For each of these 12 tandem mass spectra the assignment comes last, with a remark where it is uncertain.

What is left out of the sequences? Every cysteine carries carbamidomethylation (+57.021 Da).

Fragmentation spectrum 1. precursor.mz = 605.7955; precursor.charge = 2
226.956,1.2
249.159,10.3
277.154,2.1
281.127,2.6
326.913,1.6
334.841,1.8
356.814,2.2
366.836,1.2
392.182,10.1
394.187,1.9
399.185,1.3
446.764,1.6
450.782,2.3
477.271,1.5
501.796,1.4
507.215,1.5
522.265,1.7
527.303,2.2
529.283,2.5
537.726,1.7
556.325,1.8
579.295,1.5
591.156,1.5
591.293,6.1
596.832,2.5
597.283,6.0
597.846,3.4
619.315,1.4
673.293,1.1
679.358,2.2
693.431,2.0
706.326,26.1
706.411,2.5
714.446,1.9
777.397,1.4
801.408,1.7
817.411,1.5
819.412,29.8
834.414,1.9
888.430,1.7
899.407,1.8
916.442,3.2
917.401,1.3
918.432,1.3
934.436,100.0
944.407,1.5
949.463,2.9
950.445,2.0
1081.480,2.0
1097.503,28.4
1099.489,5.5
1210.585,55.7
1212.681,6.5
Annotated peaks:
591.293  y4+
706.326  y5+ +D
819.412  y6+ +L
934.436  y7+ +D
1097.503  y8+ +Y
277.154  b2+ +LY
392.182  b3+ +D
834.414  b6+ +LDK(+86.04)
949.463  b7+ +D
801.408  y6-H2O+
916.442  y7-H2O+
917.401  y7-NH3+
817.411  b6-NH3+
249.159  a2+
597.283  precursor-NH3++
1210.585  precursor+
Call: LYDLDK(+86.04)DDK
Confidence in the match: 0.90
Formula: C53H83N11O21 | Precursor neutral mass: 1209.576 Da

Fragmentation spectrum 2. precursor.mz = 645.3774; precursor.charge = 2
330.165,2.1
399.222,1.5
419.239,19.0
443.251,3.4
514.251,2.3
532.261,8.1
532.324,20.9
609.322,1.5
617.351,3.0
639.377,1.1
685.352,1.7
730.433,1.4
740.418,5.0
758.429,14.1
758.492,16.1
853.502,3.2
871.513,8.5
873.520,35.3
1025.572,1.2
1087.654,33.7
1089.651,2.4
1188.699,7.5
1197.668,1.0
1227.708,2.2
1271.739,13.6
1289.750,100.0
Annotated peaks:
419.239  y3+ +PFR
532.324  y4+ +L
758.492  y6+ +II
873.520  y7+ +D
1087.654  y8+ +K(+86.04)
1188.699  y9+ +T
532.261  b4+
758.429  b6+ +II
871.513  b7+ +L
399.222  b3-H2O+
514.251  b4-H2O+
740.418  b6-H2O+
853.502  b7-H2O+
730.433  a6+
1289.750  precursor+
330.165  int(K(+86.04)D)
443.251  int(K(+86.04)DI)
Call: TTK(+86.04)DIILPFR
Confidence in the match: 0.90
Formula: C60H100N14O17 | Precursor neutral mass: 1288.740 Da

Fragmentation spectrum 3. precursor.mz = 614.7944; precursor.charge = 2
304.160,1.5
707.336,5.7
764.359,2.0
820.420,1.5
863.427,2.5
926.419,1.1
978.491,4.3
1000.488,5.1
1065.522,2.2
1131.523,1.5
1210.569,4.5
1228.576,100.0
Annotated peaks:
304.160  y2+ +ER
764.359  y5+ +K(+86.04)MD
863.427  y6+ +V
1000.488  y7+ +H
1131.523  y8+ +M
1228.576  precursor+
Call: PMHVK(+86.04)MDER
Confidence in the match: 0.40
Precursor neutral mass: 1227.574 Da

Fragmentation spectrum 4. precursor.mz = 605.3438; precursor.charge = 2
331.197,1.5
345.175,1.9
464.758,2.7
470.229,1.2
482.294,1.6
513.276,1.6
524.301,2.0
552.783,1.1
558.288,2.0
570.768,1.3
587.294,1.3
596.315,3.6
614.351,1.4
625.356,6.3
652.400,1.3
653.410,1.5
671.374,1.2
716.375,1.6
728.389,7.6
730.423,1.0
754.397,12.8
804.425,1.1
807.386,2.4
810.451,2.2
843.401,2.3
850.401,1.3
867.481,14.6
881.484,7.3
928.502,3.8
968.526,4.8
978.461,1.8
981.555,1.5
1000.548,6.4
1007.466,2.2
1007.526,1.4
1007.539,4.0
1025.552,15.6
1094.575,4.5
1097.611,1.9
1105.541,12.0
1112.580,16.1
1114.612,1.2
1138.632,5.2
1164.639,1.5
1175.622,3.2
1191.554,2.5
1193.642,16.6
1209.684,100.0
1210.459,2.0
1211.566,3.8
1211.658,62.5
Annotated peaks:
558.288  y5+
671.374  y6+ +I
728.389  y7+ +G
928.502  y8+ +K(+72.02)
464.758  y8++
1138.632  y10+ +PI
482.294  b4+
652.400  b6+ +GI
1209.684  precursor+
Call: APIK(+72.02)GIGQPEK
Confidence in the match: 0.35
Precursor neutral mass: 1208.673 Da

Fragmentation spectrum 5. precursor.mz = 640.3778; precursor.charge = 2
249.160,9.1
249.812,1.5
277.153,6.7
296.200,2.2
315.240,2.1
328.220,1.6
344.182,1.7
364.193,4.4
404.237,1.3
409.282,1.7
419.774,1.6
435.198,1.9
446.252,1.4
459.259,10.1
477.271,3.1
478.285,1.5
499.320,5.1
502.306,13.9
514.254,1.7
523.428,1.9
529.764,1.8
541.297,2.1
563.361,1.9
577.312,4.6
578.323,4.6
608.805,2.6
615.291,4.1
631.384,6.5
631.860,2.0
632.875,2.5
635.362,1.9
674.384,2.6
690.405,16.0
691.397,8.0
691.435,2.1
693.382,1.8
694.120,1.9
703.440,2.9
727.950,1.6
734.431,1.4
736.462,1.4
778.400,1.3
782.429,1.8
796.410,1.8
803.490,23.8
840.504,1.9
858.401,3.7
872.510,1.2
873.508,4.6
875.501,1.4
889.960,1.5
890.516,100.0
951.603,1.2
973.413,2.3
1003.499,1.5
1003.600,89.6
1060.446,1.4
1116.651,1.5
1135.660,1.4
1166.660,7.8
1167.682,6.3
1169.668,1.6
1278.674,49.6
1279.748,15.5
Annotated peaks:
577.312  y4+
690.405  y5+ +L
803.490  y6+ +L
890.516  y7+ +S
1003.600  y8+ +I
502.306  y8++
1166.660  y9+ +Y
277.153  b2+ +IY
477.271  b4+ +IS
703.440  b6+ +LL
872.510  y7-H2O+
873.508  y7-NH3+
459.259  b4-H2O+
249.160  a2+
631.384  precursor-H2O++
631.860  precursor-NH3++
1279.748  precursor+
328.220  int(LK(+86.04))
344.182  int(K(+86.04)E)
Call: IYISLLK(+86.04)ESK
Confidence in the match: 0.50
Competing matches: IYISLLKESK(+86.04) - 0.35
Precursor neutral mass: 1278.741 Da

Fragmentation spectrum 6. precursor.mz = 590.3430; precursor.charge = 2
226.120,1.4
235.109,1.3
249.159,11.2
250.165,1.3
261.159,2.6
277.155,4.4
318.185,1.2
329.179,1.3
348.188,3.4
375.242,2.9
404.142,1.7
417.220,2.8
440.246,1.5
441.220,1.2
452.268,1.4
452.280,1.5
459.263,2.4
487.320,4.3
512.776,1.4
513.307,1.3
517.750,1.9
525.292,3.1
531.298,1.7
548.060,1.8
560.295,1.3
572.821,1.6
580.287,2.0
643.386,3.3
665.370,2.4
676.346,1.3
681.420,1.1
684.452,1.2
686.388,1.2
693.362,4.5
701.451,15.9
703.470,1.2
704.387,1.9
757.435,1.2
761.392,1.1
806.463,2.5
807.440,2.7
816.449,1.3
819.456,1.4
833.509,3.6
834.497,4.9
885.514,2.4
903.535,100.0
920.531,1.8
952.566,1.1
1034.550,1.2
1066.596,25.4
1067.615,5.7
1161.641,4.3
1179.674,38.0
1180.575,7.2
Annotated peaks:
261.159  y2+ +NK
487.320  y4+ +IL
701.451  y5+ +K(+86.04)
903.535  y7+ +AM
452.268  y7++
1066.596  y8+ +Y
277.155  b2+ +IY
348.188  b3+ +A
693.362  b5+ +MK(+86.04)
806.463  b6+ +I
525.292  y8-NH3++
676.346  b5-NH3+
249.159  a2+
665.370  a5+
1179.674  precursor+
235.109  int(YA)
459.263  int(MK(+86.04)I)
Call: IYAMK(+86.04)ILNK
Confidence in the match: 0.90
Formula: C55H94N12O14S | Precursor neutral mass: 1178.671 Da

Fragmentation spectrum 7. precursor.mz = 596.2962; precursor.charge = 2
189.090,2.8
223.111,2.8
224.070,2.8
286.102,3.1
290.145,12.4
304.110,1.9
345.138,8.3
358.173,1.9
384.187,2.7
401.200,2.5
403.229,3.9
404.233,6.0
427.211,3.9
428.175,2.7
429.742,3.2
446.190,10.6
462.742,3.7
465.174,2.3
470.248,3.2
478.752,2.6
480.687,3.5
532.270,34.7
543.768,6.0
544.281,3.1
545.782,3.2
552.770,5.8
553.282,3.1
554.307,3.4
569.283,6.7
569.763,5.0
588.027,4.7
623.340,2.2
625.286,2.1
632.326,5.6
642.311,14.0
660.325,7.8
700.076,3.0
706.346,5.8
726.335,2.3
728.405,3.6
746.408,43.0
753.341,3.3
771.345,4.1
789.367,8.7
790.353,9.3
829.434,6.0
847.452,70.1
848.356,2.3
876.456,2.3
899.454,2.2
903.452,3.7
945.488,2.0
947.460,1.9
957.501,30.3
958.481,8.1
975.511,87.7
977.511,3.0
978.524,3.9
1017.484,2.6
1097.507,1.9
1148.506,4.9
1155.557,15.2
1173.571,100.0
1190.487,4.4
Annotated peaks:
290.145  y2+ +DR
403.229  y3+ +I
532.270  y4+ +E
746.408  y5+ +K(+86.04)
847.452  y6+ +T
975.511  y7+ +Q
552.770  y8++ +E
345.138  b3+ +SEQ
446.190  b4+ +T
660.325  b5+ +K(+86.04)
789.367  b6+ +E
1017.484  b8+ +ID
728.405  y5-H2O+
829.434  y6-H2O+
957.501  y7-H2O+
958.481  y7-NH3+
543.768  y8-H2O++
428.175  b4-H2O+
642.311  b5-H2O+
771.345  b6-H2O+
189.090  a2+
632.326  a5+
Call: SEQTK(+86.04)EIDR
Confidence in the match: 0.90
Formula: C48H82N14O21 | Precursor neutral mass: 1190.578 Da

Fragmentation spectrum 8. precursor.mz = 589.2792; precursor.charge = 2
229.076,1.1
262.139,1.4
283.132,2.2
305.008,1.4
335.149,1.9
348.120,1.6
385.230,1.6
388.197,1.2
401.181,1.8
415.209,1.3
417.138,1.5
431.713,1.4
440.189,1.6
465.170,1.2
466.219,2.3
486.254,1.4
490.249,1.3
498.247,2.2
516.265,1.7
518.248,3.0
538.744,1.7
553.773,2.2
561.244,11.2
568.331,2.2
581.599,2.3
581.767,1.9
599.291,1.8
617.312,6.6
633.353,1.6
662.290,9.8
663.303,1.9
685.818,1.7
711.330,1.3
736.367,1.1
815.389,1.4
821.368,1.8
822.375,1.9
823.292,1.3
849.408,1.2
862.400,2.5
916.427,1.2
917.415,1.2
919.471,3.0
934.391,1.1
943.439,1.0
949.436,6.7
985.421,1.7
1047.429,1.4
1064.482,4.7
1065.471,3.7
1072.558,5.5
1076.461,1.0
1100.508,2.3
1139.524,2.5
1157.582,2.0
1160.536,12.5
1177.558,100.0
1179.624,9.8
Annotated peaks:
335.149  y2+ +CR
561.244  y4+ +PE
662.290  y5+ +T
862.400  y6+ +K(+72.02)
431.713  y6++
949.436  y7+ +S
516.265  b4+
617.312  b5+ +T
466.219  y7-H2O++
1047.429  y8-NH3+
498.247  b4-H2O+
985.421  b8-H2O+
486.254  int(SK(+72.02)TP)
Call: IDSK(+72.02)TPECR
Confidence in the match: 0.90
Formula: C47H80N14O19S | Precursor neutral mass: 1176.544 Da

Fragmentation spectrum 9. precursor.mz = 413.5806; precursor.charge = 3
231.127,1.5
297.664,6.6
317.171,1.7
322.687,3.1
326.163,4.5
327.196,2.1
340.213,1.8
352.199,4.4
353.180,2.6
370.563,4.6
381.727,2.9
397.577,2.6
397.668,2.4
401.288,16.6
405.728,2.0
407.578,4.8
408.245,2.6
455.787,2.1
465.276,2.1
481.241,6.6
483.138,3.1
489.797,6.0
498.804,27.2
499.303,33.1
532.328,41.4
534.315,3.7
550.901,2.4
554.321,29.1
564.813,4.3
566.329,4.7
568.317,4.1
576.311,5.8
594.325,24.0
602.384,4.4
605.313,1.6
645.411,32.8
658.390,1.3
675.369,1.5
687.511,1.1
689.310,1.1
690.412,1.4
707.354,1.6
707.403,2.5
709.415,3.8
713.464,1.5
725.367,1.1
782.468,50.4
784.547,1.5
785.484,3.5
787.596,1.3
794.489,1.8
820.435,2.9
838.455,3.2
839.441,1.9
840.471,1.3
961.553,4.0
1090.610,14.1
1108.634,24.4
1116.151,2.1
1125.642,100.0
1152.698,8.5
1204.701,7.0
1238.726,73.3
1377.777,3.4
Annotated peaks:
401.288  y3+ +LLR
532.328  y4+ +M
645.411  y5+ +L
782.468  y6+ +H
498.804  y7++ +K(+86.04)
1125.642  y8+ +E
594.325  b4+
297.664  b4++
707.403  b5+ +L
838.455  b6+ +M
554.321  y8-H2O++
576.311  b4-H2O+
820.435  b6-H2O+
566.329  a4+
407.578  precursor-H2O+++
1238.726  precursor+
352.199  int(K(+86.04)H)
481.241  int(EK(+86.04)H)
499.303  y7++ 13C
Call: LEK(+86.04)HLMLLR
Confidence in the match: 0.90
Formula: C56H99N15O14S | Precursor neutral mass: 1237.720 Da

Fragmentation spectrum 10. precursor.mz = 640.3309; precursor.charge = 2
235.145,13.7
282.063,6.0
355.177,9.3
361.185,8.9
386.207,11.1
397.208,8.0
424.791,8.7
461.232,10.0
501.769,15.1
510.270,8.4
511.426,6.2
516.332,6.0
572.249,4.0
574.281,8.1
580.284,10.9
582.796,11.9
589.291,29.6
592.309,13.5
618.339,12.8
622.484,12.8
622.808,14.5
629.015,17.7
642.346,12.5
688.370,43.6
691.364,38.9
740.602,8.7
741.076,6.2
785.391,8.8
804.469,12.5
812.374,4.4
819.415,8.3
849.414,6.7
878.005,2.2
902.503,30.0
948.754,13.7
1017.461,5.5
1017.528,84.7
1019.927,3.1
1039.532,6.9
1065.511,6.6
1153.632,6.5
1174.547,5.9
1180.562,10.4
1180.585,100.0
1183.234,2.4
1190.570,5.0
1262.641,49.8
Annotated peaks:
461.232  y4+
589.291  y5+ +Q
688.370  y6+ +V
902.503  y7+ +K(+86.04)
1017.528  y8+ +D
1180.585  y9+ +Y
592.309  b4+
691.364  b5+ +V
819.415  b6+ +Q
574.281  b4-H2O+
235.145  a2+
Call: VYDK(+86.04)VQNEAK
Confidence in the match: 0.90
Formula: C56H90N14O20 | Precursor neutral mass: 1278.647 Da

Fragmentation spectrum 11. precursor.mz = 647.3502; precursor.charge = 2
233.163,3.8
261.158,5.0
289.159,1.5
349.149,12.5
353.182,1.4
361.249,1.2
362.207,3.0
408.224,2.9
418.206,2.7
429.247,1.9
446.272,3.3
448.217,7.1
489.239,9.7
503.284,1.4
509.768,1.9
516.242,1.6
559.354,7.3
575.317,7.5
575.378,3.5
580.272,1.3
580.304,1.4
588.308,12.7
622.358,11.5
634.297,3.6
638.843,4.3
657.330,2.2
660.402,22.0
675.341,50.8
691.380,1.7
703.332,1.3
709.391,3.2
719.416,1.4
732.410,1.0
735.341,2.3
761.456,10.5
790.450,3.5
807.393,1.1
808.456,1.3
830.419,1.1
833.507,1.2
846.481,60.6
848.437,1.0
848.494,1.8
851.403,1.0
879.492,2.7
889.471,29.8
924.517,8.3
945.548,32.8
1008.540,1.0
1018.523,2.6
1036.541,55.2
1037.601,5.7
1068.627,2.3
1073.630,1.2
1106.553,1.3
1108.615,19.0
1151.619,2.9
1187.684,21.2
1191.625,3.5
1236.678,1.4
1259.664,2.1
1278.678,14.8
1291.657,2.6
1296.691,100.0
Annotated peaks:
446.272  y3+ +K(+86.04)GR
559.354  y4+ +L
660.402  y5+ +T
846.481  y6+ +W
945.548  y7+ +V
1108.615  y8+ +Y
349.149  b3+ +NAY
448.217  b4+ +V
634.297  b5+ +W
735.341  b6+ +T
429.247  y3-NH3+
830.419  b7-H2O+
638.843  precursor-NH3++
Call: NAYVWTLK(+86.04)GR
Confidence in the match: 0.85
Formula: C60H92N16O16 | Precursor neutral mass: 1292.686 Da

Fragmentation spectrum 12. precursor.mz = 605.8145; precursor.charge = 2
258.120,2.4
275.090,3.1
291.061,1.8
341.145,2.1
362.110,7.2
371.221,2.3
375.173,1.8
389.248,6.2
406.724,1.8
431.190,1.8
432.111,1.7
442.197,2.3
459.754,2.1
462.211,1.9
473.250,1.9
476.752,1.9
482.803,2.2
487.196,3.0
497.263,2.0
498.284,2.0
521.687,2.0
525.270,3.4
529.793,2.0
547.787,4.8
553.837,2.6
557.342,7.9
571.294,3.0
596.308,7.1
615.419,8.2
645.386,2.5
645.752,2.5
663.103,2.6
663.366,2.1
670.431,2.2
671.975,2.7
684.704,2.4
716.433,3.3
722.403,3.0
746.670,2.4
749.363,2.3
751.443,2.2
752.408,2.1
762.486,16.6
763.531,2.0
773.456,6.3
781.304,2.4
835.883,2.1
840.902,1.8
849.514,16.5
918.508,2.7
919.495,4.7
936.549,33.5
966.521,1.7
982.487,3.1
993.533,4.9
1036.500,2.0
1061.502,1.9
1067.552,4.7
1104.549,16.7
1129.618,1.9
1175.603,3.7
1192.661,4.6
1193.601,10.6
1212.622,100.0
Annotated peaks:
389.248  y2+ +K(+86.04)R
615.419  y4+ +LI
762.486  y5+ +F
849.514  y6+ +S
936.549  y7+ +S
362.110  b3+ +NCS
1036.500  b8+
432.111  b4-NH3+
Call: NCSSFLIK(+86.04)R
Confidence in the match: 0.90
Formula: C52H87N15O16S | Precursor neutral mass: 1209.614 Da

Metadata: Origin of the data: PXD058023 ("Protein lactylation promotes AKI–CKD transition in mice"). The sample analysed here came from Mus musculus. Proteins were cut into peptides with trypsin. The data come from timsTOF Pro. Processing: isotope clusters collapsed and converted to charge 1; other peaks left as measured.